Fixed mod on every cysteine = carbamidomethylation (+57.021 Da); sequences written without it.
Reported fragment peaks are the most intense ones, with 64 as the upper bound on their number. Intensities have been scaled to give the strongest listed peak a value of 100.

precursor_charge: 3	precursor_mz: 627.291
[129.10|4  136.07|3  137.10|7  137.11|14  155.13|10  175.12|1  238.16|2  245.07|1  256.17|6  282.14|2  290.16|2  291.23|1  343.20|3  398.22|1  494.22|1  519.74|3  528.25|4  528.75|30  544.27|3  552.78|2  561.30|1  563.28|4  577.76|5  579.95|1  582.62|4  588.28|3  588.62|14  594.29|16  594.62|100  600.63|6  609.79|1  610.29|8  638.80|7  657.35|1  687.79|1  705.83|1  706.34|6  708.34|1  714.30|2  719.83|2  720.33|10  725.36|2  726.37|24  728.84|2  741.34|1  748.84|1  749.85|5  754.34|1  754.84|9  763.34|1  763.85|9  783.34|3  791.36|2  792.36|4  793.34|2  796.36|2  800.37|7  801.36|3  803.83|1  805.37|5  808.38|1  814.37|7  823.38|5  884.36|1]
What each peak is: precursor-98(3+) (594.62), y9(2+) (528.75), b6-98 (726.37), y1-18 (137.11), b12-98(2+) (720.33), y1 (155.13), b13-98(2+) (763.85), b10-98(2+) (610.29), b14-98(2+) (814.37), b11-98(2+) (638.80), y2 (256.17), y5 (563.28), immonium Y (136.07), y3 (343.20), b4 (544.27), y9-18(2+) (519.74), b2 (282.14), y2-18 (238.16), y7 (793.34), b9-98(2+) (552.78), PR(+10)DDGY internal (714.30), y14-98(2+) (808.38), b5 (657.35), b13-18(2+) (803.83), b11(2+) (687.79), PR(+10)DD internal (494.22)
Match: R(+10)DVYLS(ph)PR(+10)DDGYSTK(+8) (prob. 99%)
Calculated monoisotopic mass: 1878.8507 Da
Explained intensity: 65%
Bond coverage: 10 of 14

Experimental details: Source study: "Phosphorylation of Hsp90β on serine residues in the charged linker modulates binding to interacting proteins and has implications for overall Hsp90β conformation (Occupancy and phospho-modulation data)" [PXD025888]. The sample is from Homo sapiens. Note that the instrument was Orbitrap Fusion.